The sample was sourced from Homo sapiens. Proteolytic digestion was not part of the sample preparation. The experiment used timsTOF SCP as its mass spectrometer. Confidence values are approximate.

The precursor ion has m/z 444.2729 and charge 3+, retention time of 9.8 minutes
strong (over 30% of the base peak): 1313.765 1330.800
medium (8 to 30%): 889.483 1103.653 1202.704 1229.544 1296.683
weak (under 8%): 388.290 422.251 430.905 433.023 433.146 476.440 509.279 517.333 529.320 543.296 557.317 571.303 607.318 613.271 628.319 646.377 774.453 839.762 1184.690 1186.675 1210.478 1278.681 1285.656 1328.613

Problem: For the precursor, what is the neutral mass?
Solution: Result 1329.797 Da; calc: (m/z − 1.00728) × 3.

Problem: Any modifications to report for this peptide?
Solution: The answer is no.

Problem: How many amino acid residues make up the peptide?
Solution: A total of 11 residues.

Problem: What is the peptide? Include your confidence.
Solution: KVSELKEELKK
Estimated confidence: 99%
Next best: none in contention

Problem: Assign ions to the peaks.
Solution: {"1330.80": "p", "1202.70": "y10", "1103.65": "y9", "1184.69": "b10", "646.38": "y5", "517.33": "y4", "557.32": "b5", "774.45": "y6", "388.29": "y3"}

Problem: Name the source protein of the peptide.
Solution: Heterogeneous nuclear ribonucleoprotein U (HNRNPU, Q00839), residues 12 to 22.